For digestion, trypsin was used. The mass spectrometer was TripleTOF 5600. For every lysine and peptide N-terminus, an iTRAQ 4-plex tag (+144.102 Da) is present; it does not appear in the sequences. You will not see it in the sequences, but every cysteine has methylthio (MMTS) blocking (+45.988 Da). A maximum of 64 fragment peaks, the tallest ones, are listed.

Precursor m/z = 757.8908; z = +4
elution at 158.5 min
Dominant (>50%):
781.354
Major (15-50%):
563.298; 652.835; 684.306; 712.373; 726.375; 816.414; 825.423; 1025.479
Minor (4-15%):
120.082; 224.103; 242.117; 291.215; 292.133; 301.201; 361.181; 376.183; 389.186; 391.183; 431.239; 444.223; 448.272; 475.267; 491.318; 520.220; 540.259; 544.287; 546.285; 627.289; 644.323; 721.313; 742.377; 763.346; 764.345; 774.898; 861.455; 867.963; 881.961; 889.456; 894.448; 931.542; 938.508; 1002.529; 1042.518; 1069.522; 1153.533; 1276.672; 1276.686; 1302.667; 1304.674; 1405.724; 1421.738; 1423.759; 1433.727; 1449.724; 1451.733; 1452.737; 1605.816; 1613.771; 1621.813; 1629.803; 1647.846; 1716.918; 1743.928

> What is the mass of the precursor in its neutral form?
The neutral mass is 3027.534 Da, from (m/z − 1.00728) × 4.

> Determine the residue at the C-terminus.
Arginine, written R.

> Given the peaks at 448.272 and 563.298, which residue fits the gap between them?
The gap equals 115.026 and corresponds to aspartate (D), which has a residue mass of 115.027.

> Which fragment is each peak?
y4 540.259
y5 627.289
y6 684.306
y7 781.354
y7++ 391.183
y8 894.448
y9 1025.479
y10 1153.533
b2 448.272
b3 563.298
b8 1304.674
b8++ 652.835
b9 1451.733
b9++ 726.375
b10++ 774.898
b11++ 825.423
b12++ 881.961
b13++ 938.508
b14++ 1002.529
b15+++ 712.373
y7-H2O 763.346
y7-NH3 764.345
b2-NH3 431.239
b3-NH3 546.285
b8-NH3++ 644.323
b9-H2O 1433.727
b11-H2O++ 816.414
a8 1276.672
internal PGSFM 520.220
internal PKEEN 742.377
F immonium 120.082
b9 isotope 1452.737

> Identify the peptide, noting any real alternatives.
1) FRDPKEENFPTLLQMLPGSFMSR (near certain, 99%)

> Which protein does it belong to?
Phosphoribulokinase (DN052_05595, A0A2W1KUC0), residues 234 to 256.

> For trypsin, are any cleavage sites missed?
The enzyme failed to cut after R2 and K5, giving a count of 2.

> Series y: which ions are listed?
y4, y5, y6, y7, y8, y9 and y10.